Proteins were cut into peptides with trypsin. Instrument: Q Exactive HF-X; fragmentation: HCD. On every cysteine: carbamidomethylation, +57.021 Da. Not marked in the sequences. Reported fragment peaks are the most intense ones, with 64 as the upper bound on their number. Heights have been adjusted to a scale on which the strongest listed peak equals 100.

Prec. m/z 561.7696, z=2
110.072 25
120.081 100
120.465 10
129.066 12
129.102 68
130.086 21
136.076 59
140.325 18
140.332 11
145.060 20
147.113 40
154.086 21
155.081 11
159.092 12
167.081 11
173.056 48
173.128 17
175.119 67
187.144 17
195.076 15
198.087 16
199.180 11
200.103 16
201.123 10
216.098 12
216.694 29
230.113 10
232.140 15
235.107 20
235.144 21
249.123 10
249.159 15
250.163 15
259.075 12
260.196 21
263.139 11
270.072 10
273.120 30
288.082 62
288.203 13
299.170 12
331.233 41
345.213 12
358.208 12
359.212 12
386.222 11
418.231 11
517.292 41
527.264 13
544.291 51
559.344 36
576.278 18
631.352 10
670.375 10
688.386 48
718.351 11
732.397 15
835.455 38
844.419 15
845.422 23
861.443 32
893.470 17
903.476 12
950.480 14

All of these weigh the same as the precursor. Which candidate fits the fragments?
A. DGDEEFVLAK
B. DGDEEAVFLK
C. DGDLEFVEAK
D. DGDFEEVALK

Option D, DGDFEEVALK. b and y ions matched: 7 for A, 7 for B, 6 for C and 10 for D.

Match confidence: confident
Interpreted peaks: 120.081: Imm-F; 129.102: y1-H2O; 130.086: y1-NH3; 145.060: a2; 147.113: y1; 173.056: b2; 260.196: y2; 270.072: b3-H2O; 288.082: b3; 331.233: y3; 418.231: y7++; 559.344: y5; 670.375: y6-H2O; 688.386: y6; 835.455: y7; 950.480: y8